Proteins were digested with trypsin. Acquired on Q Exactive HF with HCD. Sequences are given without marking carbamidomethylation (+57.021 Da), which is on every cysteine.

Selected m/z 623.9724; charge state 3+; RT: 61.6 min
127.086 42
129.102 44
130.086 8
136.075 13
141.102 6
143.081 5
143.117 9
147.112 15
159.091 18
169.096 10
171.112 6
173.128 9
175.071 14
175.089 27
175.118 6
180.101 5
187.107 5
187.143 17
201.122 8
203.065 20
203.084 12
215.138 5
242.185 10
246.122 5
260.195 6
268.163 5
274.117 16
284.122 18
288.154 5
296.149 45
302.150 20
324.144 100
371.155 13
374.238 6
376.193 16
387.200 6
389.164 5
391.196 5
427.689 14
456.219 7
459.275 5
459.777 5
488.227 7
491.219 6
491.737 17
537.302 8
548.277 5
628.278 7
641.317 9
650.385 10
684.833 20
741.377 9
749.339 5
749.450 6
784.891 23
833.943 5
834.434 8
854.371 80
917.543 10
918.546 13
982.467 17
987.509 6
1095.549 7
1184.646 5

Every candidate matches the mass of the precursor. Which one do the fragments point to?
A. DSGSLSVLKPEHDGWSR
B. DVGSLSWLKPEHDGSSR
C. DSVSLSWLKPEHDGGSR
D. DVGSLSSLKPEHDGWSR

Select C (DSVSLSWLKPEHDGGSR). Count of matched b and y ions: 3 for A, 1 for B, 16 for C and 1 for D.

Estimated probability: 99%
Marked peaks: {"y8": 854.371, "y14²⁺": 784.891, "b2": 203.065, "y12²⁺": 684.833, "b3-H2O": 284.122, "immonium W": 159.091, "y9²⁺": 491.737, "y9": 982.467, "y4": 376.193, "a2": 175.071, "y8²⁺": 427.689, "b4-H2O": 371.155, "y11²⁺": 641.317, "y13²⁺": 741.377, "y6": 628.278, "y10": 1095.549, "int LSW": 387.200, "y1": 175.118, "y5": 491.219, "y10²⁺": 548.277, "b4": 389.164, "int SLS": 288.154}